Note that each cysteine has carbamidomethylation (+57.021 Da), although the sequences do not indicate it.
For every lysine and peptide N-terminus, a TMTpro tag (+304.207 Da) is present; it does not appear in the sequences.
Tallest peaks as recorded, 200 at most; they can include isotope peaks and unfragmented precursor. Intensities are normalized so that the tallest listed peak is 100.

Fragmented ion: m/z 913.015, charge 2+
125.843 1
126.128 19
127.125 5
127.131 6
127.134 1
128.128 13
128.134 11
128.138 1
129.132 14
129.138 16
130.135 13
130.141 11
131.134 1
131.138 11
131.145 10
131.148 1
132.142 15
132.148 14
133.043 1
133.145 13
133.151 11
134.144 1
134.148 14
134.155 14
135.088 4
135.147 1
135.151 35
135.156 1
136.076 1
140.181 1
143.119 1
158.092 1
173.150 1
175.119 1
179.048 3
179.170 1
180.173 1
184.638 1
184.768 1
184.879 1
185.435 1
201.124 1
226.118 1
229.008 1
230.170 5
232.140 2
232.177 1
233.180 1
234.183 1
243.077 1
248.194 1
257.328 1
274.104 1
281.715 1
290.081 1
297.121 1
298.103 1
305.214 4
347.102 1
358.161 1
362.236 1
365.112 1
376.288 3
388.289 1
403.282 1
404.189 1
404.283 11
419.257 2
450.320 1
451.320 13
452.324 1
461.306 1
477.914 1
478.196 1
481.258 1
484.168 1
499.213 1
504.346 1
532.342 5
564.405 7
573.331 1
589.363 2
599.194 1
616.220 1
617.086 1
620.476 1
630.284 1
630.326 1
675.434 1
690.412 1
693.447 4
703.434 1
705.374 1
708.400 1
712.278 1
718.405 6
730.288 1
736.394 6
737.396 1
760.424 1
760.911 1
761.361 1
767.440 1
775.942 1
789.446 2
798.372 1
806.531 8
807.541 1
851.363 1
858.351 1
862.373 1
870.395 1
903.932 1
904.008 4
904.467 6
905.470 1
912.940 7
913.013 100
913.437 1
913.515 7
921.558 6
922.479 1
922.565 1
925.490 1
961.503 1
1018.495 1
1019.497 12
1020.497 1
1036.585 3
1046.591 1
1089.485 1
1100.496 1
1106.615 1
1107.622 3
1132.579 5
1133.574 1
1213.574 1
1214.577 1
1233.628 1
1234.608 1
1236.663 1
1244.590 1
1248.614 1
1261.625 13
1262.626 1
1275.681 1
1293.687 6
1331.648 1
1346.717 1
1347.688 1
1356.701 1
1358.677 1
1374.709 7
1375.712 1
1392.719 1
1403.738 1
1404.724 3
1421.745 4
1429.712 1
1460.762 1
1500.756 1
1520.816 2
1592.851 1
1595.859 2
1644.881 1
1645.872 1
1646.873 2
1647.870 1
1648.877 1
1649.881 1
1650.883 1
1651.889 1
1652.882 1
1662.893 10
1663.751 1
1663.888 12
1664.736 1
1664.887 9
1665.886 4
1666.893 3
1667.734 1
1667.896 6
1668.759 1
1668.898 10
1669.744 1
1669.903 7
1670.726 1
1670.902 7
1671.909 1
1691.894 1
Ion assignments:
m/z 913.013: precursor^2
m/z 135.151: reporter
m/z 126.128: reporter
m/z 129.138: reporter
m/z 132.142: reporter
m/z 129.132: reporter
m/z 132.148: reporter
m/z 134.148: reporter
m/z 134.155: reporter
m/z 133.145: reporter
m/z 451.320: y1
m/z 130.135: reporter
m/z 128.128: reporter
m/z 1261.625: b9
m/z 1019.497: b7
m/z 131.138: reporter
m/z 128.134: reporter
m/z 404.283: b1
m/z 130.141: reporter
m/z 133.151: reporter
m/z 131.145: reporter
m/z 806.531: y4
m/z 564.405: y2
m/z 1374.709: b10
m/z 913.515: precursor^2 iso1
m/z 921.558: y5
m/z 904.467: b6
m/z 1293.687: y9
m/z 718.405: b4
m/z 127.131: reporter
m/z 532.342: b2
m/z 1132.579: b8
m/z 127.125: reporter
m/z 693.447: y3
m/z 1421.745: y10
m/z 904.008: precursor-18^2
m/z 305.214: tag ion
m/z 1107.622: y7
m/z 376.288: a1
m/z 1036.585: y6
m/z 1404.724: y10-17
m/z 789.446: b5
m/z 589.363: b3
m/z 1403.738: y10-18
m/z 1262.626: b9 iso1
m/z 1375.712: b10 iso1
m/z 1236.663: y8
m/z 690.412: a4
m/z 1020.497: b7 iso1
m/z 1346.717: a10
m/z 1233.628: a9
m/z 135.147: reporter
m/z 1133.574: b8 iso1
m/z 1275.681: y9-18
m/z 675.434: y3-18
m/z 504.346: a2
m/z 905.470: b6 iso1
m/z 134.144: reporter
m/z 1244.590: b9-17
m/z 358.161: int(DLE)
m/z 1356.701: b10-18
m/z 135.156: reporter
m/z 131.148: reporter
m/z 128.138: reporter
m/z 922.565: y5 iso1
m/z 807.541: y4 iso1
m/z 127.134: reporter
m/z 131.134: reporter
m/z 452.324: y1 iso1
Likeliest peptide: VQGEADDLEIK [confident, 99%]
PTMs: only the fixed ones
Molecular formula: C67[13C]14H135N15[15N]4O27
Matched intensity: 76%
Bonds covered: 10 of 10
Source protein: A-kinase anchor protein 5 (Akap5, D3YVF0)
Taxon: Mus musculus
Observed mass: 1824.015 Da
Order not fixed by the main ion series: none

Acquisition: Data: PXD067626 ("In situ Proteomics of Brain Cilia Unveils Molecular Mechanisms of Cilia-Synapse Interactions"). The sample comes from Mus musculus. Proximity biotinylation with an Arl13b-TurboID knock-in mouse was used to map the proteome of primary cilia in brain and compare it with kidney cilia. Streptavidin-enriched biotinylated proteins from TurboID and control tissues were quantified by multiplexed TMTpro proteomics after high-pH fractionation. Sample details: extract: streptavidin-enriched biotinylated proteins; fraction: fraction 3. Enzyme used for proteolysis: trypsin. Dissociation method: HCD.